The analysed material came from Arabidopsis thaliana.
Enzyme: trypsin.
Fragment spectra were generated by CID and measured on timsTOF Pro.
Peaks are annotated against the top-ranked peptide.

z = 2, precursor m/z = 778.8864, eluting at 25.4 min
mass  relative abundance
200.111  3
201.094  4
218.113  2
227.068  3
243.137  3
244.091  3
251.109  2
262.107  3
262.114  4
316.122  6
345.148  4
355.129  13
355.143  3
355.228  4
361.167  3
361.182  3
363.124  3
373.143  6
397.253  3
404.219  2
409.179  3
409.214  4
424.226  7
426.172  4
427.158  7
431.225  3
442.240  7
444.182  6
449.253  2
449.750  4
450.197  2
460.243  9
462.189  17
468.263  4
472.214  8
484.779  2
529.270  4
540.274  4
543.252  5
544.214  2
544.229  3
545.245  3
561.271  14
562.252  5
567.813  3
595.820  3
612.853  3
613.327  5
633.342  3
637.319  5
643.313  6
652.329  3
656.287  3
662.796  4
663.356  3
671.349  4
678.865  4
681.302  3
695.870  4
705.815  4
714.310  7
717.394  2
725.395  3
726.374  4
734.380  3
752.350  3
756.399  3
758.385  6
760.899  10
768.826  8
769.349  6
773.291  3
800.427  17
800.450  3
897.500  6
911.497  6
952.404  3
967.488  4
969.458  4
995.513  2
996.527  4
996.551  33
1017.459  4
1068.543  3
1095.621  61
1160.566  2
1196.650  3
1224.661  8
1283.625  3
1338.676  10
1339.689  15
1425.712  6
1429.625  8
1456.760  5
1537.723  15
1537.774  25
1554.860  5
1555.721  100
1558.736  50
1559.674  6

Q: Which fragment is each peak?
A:
m/z 218.113: y2 +QA
m/z 462.189: y4 +ED
m/z 969.458: y9
m/z 643.313: y12(2+) +TSK
m/z 460.243: b5
m/z 800.427: b8 +KPD
m/z 996.527: b10 +PV
m/z 1095.621: b11 +V
m/z 1224.661: b12 +E
m/z 1339.689: b13 +D
m/z 734.380: b14(2+) +Q
m/z 316.122: y3-NH3
m/z 444.182: y4-H2O
m/z 543.252: y5-H2O
m/z 544.229: y5-NH3
m/z 540.274: y10-H2O(2+)
m/z 442.240: b5-H2O
m/z 355.129: int(EDQ-H2O)
m/z 373.143: int(EDQ)
m/z 404.219: int(STSK)
m/z 409.214: int(PDPV)

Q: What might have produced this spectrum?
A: ALSTSKPDPVVEDQA
Confidence: fairly confident
Other possibilities: n/a